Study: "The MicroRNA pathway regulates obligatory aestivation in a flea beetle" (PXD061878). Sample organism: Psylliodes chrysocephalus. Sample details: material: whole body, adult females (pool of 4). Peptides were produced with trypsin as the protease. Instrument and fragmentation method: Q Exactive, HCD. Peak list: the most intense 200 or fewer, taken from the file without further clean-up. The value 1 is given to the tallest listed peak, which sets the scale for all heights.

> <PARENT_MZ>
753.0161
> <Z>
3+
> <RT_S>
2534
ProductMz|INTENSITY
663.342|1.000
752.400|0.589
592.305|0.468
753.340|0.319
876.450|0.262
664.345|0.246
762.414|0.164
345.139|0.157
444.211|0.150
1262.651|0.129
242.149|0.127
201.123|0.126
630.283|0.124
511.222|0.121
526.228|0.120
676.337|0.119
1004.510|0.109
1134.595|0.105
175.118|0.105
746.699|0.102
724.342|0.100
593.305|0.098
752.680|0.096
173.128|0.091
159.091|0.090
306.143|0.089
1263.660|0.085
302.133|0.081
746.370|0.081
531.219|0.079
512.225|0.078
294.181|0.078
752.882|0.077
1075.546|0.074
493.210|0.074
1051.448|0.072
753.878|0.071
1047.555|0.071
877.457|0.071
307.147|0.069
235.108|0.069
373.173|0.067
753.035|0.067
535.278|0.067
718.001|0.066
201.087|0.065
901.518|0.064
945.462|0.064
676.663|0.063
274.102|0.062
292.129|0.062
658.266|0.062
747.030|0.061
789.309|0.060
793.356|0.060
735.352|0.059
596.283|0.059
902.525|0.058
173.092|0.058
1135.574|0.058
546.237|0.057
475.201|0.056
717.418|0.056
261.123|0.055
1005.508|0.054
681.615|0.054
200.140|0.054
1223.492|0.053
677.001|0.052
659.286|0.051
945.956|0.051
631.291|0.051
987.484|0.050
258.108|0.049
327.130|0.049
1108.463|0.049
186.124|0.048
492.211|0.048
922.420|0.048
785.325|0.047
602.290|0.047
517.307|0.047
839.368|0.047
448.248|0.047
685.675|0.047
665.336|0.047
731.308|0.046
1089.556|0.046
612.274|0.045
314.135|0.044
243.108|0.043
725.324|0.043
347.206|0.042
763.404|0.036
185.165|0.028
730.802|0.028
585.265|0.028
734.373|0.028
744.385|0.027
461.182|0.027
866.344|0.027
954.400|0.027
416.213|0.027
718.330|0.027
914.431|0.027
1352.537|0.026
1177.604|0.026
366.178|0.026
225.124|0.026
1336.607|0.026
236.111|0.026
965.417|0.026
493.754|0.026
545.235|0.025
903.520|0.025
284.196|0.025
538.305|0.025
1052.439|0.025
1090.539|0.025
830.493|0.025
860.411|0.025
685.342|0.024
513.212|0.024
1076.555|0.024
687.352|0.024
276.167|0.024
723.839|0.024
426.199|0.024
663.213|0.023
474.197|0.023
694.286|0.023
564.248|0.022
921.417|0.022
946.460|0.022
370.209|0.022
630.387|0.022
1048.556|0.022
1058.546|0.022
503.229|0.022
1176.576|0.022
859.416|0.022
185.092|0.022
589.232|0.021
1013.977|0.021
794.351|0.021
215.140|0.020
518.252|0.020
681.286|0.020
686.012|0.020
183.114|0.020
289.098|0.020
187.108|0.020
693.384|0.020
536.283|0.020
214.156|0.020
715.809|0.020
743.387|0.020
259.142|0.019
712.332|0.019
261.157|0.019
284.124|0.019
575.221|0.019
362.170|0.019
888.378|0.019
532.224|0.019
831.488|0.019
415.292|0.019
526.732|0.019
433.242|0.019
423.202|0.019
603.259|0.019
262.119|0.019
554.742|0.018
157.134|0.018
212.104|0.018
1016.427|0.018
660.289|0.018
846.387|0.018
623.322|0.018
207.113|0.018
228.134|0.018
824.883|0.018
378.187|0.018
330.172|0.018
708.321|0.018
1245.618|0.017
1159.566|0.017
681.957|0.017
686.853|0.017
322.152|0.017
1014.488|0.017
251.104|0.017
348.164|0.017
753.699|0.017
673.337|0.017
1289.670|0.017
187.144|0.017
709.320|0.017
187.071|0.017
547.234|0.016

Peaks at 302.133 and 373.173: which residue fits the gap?
Observed 71.040, residue mass 71.037, matched to alanine (A).

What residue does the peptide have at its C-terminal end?
Arginine [R].

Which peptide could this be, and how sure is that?
VSDAAWYQC(cam)TAQNVAGSTATR (near certain)

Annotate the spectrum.
175.118 (y1 +R), 276.167 (y2 +T), 347.206 (y3 +A), 448.248 (y4 +T), 535.278 (y5 +S), 592.305 (y6 +G), 663.342 (y7 +A), 762.414 (y8 +V), 876.450 (y9 +N), 1004.510 (y10 +Q), 1075.546 (y11 +A), 1176.576 (y12 +T), 1336.607 (y13 +C(cam)), 187.108 (b2 +VS), 302.133 (b3 +D), 373.173 (b4 +A), 444.211 (b5 +A), 630.283 (b6 +W), 793.356 (b7 +Y), 921.417 (b8 +Q), 259.142 (y2-NH3), 330.172 (y3-NH3), 518.252 (y5-NH3), 744.385 (y8-H2O), 859.416 (y9-NH3), 987.484 (y10-NH3), 493.754 (y10-H2O++), 1159.566 (y12-NH3), 723.839 (y14-H2O++), 724.342 (y14-NH3++), 284.124 (b3-H2O), 426.199 (b5-H2O), 612.274 (b6-H2O), 416.213 (a5), 602.290 (a6), 173.092 (internal TA), 187.071 (internal DA), 228.134 (internal VAG), 243.108 (internal QN), 258.108 (internal DAA), 274.102 (internal SDA), 289.098 (internal QC(cam)), 292.129 (internal YQ), 345.139 (internal SDAA), 461.182 (internal QC(cam)TA), 159.091 (imm W), 536.283 (y5 iso1), 593.305 (y6 iso1), 631.291 (b6 iso1), 664.345 (y7 iso1), 877.457 (y9 iso1), 1005.508 (y10 iso1), 1076.555 (y11 iso1)